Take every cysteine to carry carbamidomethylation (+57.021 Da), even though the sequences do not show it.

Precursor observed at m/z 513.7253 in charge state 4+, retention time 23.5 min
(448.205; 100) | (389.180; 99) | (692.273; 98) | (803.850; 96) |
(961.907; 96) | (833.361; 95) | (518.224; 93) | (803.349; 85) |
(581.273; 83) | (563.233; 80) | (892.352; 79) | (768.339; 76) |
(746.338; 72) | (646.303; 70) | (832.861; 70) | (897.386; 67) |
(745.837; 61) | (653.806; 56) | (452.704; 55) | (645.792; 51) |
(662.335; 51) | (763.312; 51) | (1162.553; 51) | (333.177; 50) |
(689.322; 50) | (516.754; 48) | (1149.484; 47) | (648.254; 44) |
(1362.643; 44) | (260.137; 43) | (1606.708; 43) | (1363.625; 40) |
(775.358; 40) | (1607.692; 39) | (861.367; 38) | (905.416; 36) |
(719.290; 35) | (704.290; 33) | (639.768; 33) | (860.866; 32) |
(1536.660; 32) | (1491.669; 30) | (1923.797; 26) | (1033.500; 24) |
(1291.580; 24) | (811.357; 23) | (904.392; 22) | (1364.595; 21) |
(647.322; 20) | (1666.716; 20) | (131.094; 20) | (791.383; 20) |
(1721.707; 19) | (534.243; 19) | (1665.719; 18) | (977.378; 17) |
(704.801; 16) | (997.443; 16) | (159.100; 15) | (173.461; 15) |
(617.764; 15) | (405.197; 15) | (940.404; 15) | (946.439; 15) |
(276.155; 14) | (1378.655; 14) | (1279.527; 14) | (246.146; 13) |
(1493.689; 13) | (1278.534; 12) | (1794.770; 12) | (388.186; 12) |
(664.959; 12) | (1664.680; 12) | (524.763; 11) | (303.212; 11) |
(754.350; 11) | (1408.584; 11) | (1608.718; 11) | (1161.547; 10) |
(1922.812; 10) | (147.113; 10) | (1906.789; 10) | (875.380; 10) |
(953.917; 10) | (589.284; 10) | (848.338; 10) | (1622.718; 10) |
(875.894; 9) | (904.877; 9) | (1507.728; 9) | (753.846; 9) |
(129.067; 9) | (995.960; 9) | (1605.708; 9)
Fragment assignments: [(147.113, "y1 +K"), (276.155, "y2 +E"), (405.197, "y3 +E"), (534.243, "y4 +E"), (662.335, "y5 +K"), (791.383, "y6 +E"), (131.094, "z1 +K"), (260.137, "z2 +E"), (389.180, "z3 +E"), (518.224, "z4 +E"), (775.358, "z6 +EK"), (388.186, "z6 2+"), (904.392, "z7 +E"), (452.704, "z7 2+"), (516.754, "z8 2+ +K"), (1161.547, "z9 +E"), (581.273, "z9 2+"), (645.792, "z10 2+ +E"), (745.837, "z12 2+ +EA"), (1605.708, "z13 +D"), (803.349, "z13 2+"), (860.866, "z14 2+ +D"), (1906.789, "z16 +VS"), (953.917, "z16 2+"), (246.146, "c2 +EV"), (333.177, "c3 +S"), (448.205, "c4 +D"), (563.233, "c5 +D"), (692.273, "c6 +E"), (763.312, "c7 +A"), (892.352, "c8 +E"), (1149.484, "c10 +EK"), (1278.534, "c11 +E"), (639.768, "c11 2+"), (704.290, "c12 2+ +E"), (768.339, "c13 2+ +K"), (832.861, "c14 2+ +E"), (897.386, "c15 2+ +E"), (1922.812, "c16 +E"), (961.907, "c16 2+"), (647.322, "z5+H"), (905.416, "z7+H"), (1033.500, "z8+H"), (1162.553, "z9+H"), (1491.669, "z12+H"), (1606.708, "z13+H"), (746.338, "z12 2+ M+1"), (803.850, "z13 2+ M+1"), (833.361, "c14 2+ M+1"), (861.367, "z14 2+ M+1"), (1279.527, "c11 M+1")]
Assignment: EVSDDEAEEKEEKEEEK
Reliability: 99%
Molecular formula: C82H130N20O41
Calculated mass: 2050.8702 Da
Error: +0.9 ppm
Share of listed intensity explained: 72%
Backbone bonds with an ion: 16 of 16
Protein: Heat shock protein HSP 90-alpha (Hsp90aa1, P07901)
Location: 229-245
Protein's organism: Mus musculus
Measured neutral mass: 2050.872 Da
Residues whose order the peaks leave open: none

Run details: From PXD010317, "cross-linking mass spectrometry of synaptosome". Source species: Mus musculus. Protein cleavage by trypsin. Note that the data were acquired on LTQ Orbitrap Elite with ETD fragmentation.